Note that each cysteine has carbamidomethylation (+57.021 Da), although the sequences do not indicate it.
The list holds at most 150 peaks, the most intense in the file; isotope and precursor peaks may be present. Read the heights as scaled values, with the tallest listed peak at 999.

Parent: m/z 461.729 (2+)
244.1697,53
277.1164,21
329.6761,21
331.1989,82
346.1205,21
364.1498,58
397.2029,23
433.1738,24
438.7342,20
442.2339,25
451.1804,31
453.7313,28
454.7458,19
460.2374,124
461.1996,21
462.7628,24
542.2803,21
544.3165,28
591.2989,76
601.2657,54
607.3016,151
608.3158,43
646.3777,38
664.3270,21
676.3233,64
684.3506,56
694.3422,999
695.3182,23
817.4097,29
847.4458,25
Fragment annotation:
244.1697	y2
331.1989	y3
607.3016	y5
694.3422	y6
442.2339	y4-H2O
676.3233	y6-H2O
277.1164	internal FE
364.1498	internal SFE
451.1804	internal SFES
461.1996	internal FESP
Peptide call: DLSFESPK - 0.95
Modified residues: none | Chemical formula: C41H63N9O15 | Intensity explained: 68% | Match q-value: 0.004 | Order taken from the database: D1-L2, F4-E5, P7-K8

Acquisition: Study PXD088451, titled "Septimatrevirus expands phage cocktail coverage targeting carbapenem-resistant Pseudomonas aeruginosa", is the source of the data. Digested with trypsin. Source instrument: timsTOF HT.